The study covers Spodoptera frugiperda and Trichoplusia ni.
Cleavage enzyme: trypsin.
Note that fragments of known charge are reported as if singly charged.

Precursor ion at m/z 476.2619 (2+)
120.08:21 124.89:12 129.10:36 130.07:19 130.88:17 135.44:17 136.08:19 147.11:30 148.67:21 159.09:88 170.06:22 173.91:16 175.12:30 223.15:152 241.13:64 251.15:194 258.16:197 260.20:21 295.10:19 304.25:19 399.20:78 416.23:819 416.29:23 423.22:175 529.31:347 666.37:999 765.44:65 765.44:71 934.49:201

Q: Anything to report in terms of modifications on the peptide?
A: No, nothing to report.

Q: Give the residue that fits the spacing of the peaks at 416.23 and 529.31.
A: Difference 113.08, in line with leucine or isoleucine (L/I) (residue mass 113.08).

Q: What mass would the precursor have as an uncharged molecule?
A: It comes to 950.509 Da, via (m/z − 1.00728) × 2.

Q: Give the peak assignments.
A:
- 175.12: y1 +R
- 416.23: y4 +PSG
- 529.31: y5 +L
- 666.37: y6 +H
- 765.44: y7 +V
- 423.22: b3 +WVH
- 399.20: y4-NH3
- 258.16: a2
- 223.15: internal HL-CO
- 251.15: internal HL
- 159.09: W immonium

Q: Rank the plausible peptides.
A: WVHLPSGR - near certain

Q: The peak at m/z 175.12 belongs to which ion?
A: It is y1 at m/z 175.12: the last residue (R), charge 1+.

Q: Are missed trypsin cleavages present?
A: Missed cleavages: none.

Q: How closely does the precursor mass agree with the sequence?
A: A theoretical m/z of 476.2616 puts the error at +0.6 ppm.